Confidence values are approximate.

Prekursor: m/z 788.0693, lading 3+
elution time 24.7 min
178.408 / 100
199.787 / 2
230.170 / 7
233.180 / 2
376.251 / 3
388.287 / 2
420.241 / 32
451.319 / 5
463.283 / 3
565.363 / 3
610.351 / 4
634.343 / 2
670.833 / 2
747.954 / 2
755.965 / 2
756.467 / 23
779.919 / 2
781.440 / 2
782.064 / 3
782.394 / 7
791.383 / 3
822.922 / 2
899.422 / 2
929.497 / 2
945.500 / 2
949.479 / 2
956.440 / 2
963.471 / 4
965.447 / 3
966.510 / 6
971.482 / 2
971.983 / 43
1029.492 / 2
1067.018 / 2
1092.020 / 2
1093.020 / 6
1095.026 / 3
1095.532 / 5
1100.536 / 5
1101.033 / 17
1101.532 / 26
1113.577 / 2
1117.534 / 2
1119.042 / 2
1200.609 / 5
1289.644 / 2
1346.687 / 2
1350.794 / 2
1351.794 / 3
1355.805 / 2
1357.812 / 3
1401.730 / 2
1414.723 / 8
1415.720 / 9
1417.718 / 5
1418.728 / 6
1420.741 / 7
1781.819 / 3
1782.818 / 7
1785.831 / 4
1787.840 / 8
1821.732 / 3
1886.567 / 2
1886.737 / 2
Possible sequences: none found
Measured neutral mass: 2361.186 Da

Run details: Organism(s): Homo sapiens. Sample details: strain: HCT116; material: cell lysate; extract: soluble fraction after 48-58 °C heat gradient; multiplexed treatments: water control, O-acetyl-ADP-ribose, ADP-ribose, nicotinamide, NAD, AMP (1 mM each). Proteolytic enzyme: trypsin. Spectra were acquired by HCD fragmentation; the instrument was Orbitrap Fusion Lumos.